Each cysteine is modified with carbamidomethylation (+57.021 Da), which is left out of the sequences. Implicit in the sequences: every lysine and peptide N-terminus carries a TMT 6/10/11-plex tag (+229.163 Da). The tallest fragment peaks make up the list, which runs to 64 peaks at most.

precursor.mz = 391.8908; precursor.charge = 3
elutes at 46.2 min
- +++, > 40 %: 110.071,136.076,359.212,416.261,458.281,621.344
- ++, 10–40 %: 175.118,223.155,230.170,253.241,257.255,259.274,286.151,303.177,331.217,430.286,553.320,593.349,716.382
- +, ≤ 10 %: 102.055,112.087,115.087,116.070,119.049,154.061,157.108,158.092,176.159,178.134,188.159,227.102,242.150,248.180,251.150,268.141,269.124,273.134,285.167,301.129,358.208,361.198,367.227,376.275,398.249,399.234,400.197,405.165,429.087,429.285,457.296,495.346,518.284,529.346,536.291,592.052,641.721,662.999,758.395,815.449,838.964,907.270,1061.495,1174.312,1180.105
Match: EVYHIQR
Posterior probability: 0.99
PTMs: only the fixed ones | Calculated monoisotopic mass: 1172.6505 Da | Precursor error: +0.1 ppm | Cleavages seen: 6 of 6 | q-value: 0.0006 | Source protein: Cilia- and flagella-associated protein 58 central coiled coil domain-containing protein (MGAL_10B051439, A0A8B6DNA9) | Protein positions: 683-689 | Taxon: Mytilus galloprovincialis | Order taken from the database: none
Ions assigned: 102.06 -> E immonium, 110.07 -> H immonium, 112.09 -> R-NH3 immonium, 136.08 -> Y immonium, 157.11 -> y1-H2O, 158.09 -> y1-NH3, 175.12 -> y1, 223.16 -> internal-HI-CO, 230.17 -> cleaved tag, 242.15 -> internal-IQ, 251.15 -> internal-HI, 273.13 -> internal-YH-CO, 285.17 -> y2-H2O, 286.15 -> y2-NH3, 301.13 -> internal-YH, 303.18 -> y2, 331.22 -> a1, 359.21 -> b1, 398.25 -> y3-H2O, 399.23 -> y3-NH3, 400.20 -> internal-VYH, 416.26 -> y3, 430.29 -> a2, 458.28 -> b2, 536.29 -> y4-NH3, 553.32 -> y4, 593.35 -> a3, 621.34 -> b3, 716.38 -> y5, 758.40 -> b4, 815.45 -> y6

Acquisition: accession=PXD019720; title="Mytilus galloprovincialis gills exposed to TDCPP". Origin (species): Mytilus galloprovincialis. Experimental condition: run type: fraction series; material: gills; mixed conditions: control, solvent control (acetone) and TDCPP 10 µg/L at 7 and 28 days; extract: high pH reversed-phase peptide fraction; fraction: fraction 7. Proteolysis: trypsin. Instrument: LTQ Orbitrap Elite.